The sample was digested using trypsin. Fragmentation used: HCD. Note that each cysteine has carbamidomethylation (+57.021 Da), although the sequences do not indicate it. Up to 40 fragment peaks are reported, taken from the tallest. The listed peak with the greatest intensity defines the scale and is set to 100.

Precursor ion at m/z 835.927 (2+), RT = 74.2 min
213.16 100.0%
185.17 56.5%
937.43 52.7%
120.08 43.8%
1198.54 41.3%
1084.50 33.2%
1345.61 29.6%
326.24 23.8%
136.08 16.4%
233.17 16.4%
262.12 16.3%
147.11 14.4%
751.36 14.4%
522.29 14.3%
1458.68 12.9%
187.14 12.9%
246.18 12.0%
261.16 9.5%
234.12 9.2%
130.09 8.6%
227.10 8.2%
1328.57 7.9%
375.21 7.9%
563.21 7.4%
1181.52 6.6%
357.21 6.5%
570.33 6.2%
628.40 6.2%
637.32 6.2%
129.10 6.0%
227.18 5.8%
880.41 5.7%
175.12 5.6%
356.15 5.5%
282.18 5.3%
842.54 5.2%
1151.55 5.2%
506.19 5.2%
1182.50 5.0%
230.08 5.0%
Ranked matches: {"VLLFNFGENDFEVK": 0.99}
Modified residues: none
Matched intensity: 87%
Bonds covered: 11 of 13
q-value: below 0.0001
Observed mass: 1669.839 Da
Ions assigned:
ion	m/z
y1	147.11
y2	246.18
y4	522.29
y5	637.32
y6	751.36
y7	880.41
y8	937.43
y9	1084.50
y10	1198.54
y11	1345.61
y12	1458.68
b2	213.16
b3	326.24
y1-H2O	129.10
y1-NH3	130.09
y3-H2O	357.21
y10-NH3	1181.52
y11-NH3	1328.57
b5-NH3	570.33
a2	185.17
int. LL	227.18
int. ND	230.08
int. LF-CO	233.17
int. FN-CO	234.12
int. LF	261.16
int. FN	262.12
int. LFN	375.21
int. ENDF	506.19
immonium F	120.08